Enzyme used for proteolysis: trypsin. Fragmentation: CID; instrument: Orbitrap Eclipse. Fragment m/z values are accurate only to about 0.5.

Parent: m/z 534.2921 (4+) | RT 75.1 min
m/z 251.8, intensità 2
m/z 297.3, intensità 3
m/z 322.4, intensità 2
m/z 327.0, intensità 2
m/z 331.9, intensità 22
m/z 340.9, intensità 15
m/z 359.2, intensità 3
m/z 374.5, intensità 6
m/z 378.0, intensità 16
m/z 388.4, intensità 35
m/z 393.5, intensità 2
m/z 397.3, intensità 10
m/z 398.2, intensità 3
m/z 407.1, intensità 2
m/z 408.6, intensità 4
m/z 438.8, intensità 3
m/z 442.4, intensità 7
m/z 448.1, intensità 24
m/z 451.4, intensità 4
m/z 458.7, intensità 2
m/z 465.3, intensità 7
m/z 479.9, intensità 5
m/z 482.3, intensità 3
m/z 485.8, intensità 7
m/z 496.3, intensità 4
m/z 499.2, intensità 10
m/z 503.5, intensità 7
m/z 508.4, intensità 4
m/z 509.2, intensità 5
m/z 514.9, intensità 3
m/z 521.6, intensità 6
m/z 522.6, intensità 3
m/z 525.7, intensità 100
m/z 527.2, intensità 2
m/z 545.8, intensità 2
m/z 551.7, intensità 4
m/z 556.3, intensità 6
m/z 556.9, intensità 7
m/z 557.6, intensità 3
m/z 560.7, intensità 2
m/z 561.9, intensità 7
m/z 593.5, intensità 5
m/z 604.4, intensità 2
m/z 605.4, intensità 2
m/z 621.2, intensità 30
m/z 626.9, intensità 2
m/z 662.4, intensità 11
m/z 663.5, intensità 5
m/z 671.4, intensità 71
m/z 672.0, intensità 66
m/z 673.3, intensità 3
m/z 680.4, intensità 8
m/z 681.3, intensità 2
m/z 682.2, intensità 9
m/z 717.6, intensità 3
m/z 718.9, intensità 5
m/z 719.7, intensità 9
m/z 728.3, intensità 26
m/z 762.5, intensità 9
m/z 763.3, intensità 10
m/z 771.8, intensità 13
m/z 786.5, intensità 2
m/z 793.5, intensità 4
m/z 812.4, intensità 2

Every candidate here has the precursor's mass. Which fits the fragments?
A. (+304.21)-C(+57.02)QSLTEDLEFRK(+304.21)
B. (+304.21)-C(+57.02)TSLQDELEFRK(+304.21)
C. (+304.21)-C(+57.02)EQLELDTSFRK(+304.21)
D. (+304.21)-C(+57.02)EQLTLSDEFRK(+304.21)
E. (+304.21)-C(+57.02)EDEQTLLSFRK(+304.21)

Result: A, (+304.21)-C(+57.02)QSLTEDLEFRK(+304.21). Matched b and y ions: 18 for A, 8 for B, 5 for C, 6 for D and 5 for E.

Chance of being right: 0.99
Labelled peaks:
- 451.4: y1 +K(+304.21)
- 378.0: y3 2+ +FR
- 621.2: y7 2+
- 671.4: y8 2+ +T
- 728.3: y9 2+ +L
- 771.8: y10 2+ +S
- 465.3: b1 +(+304.21)-C(+57.02)
- 680.4: b3 +QS
- 340.9: b3 2+
- 793.5: b4 +L
- 397.3: b4 2+
- 762.5: y10-H2O 2+
- 662.4: b3-H2O or y8-H2O 2+
- 681.3: b3 isotope